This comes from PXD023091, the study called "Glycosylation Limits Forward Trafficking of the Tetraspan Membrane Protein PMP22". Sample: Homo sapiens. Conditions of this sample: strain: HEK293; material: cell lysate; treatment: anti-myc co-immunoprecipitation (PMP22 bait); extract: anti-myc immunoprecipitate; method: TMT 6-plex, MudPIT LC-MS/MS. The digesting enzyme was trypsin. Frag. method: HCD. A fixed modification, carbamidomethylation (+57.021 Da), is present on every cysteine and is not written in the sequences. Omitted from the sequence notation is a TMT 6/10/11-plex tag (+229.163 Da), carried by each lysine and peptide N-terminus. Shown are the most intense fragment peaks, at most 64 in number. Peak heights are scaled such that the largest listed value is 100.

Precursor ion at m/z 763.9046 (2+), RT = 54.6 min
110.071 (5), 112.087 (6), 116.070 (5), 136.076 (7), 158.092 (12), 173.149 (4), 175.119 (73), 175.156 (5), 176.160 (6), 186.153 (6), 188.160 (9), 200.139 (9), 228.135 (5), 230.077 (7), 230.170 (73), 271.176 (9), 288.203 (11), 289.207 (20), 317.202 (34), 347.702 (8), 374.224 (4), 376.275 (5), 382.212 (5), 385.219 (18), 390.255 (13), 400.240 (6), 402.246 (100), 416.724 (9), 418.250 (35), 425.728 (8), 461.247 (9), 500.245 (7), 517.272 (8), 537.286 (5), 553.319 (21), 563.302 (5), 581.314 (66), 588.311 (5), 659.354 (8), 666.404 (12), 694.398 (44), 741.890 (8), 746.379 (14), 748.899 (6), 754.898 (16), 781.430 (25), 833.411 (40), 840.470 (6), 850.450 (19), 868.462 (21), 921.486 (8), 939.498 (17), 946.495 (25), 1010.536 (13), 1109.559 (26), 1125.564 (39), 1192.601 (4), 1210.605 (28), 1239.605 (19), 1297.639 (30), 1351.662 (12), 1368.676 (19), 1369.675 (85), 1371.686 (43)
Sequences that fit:
- STYISSAADNIR [99%]
Modified residues: only the fixed ones
Calculated monoisotopic mass: 1525.7939 Da
Precursor mass error: +0.5 ppm
Explained intensity: 76%
Backbone bonds with an ion: 11 of 11
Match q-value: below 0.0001
Protein match: Golgin subfamily A member 5 (GOLGA5, Q8TBA6)
Location: 60-71
Protein's organism: Homo sapiens
Matched peaks: 175.119 = y1; 288.203 = y2; 402.246 = y3; 517.272 = y4; 588.311 = y5; 659.354 = y6; 746.379 = y7; 833.411 = y8; 946.495 = y9; 1109.559 = y10; 1210.605 = y11; 317.202 = b1; 418.250 = b2; 581.314 = b3; 694.398 = b4; 781.430 = b5; 868.462 = b6; 939.498 = b7; 1010.536 = b8; 1125.564 = b9; 1239.605 = b10; 158.092 = y1-NH3; 271.176 = y2-NH3; 385.219 = y3-NH3; 500.245 = y4-NH3; 1192.601 = y11-H2O; 400.240 = b2-H2O; 563.302 = b3-H2O; 850.450 = b6-H2O; 921.486 = b7-H2O; 289.207 = a1; 390.255 = a2; 553.319 = a3; 666.404 = a4; 840.470 = a6; 754.898 = p-H2O(2+); 200.139 = int NI-CO; 228.135 = int NI; 230.077 = int DN; 112.087 = imm. R-NH3; 136.076 = imm. Y; 230.170 = cleaved tag